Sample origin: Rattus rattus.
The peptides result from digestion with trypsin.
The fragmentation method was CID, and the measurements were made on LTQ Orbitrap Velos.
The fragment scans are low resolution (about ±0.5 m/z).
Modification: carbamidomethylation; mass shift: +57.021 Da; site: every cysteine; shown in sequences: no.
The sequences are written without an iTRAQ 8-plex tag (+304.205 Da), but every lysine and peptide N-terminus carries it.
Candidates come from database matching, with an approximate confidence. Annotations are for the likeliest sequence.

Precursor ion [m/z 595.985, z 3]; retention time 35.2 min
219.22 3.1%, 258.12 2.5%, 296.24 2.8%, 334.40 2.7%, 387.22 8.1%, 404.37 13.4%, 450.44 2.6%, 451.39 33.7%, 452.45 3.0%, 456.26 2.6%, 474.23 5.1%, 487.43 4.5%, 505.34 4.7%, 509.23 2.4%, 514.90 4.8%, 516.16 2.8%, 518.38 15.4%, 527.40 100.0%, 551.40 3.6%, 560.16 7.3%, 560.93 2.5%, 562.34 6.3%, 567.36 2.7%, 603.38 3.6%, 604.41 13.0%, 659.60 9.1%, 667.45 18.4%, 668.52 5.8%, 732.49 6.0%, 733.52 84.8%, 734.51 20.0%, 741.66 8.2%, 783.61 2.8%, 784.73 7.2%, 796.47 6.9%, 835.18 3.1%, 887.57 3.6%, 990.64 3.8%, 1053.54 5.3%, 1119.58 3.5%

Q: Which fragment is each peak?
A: 451.39 y1 +K | 667.45 y3 +SE | 334.40 y3++ | 796.47 y4 +E | 1053.54 y6 +PC | 527.40 y6++ | 404.37 b1 +V | 505.34 b2 +T | 604.41 b3 +V | 733.52 b4 +E | 990.64 b6 +PC | 1119.58 b7 +E | 562.34 y2-H2O | 518.38 y6-H2O++ | 551.40 b7-H2O++ | 659.60 b9-H2O++ | 452.45 y1 isotope | 734.51 b4 isotope

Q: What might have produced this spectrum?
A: VTVEPCESEK, probability 99%

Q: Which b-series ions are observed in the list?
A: b1, b2, b3, b4, b6 and b7.

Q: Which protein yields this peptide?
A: A-kinase anchoring protein 9 (Akap9, A0A0G2K548, Rattus norvegicus), residues 1051 to 1060 (other genes whose proteins hold it: 1).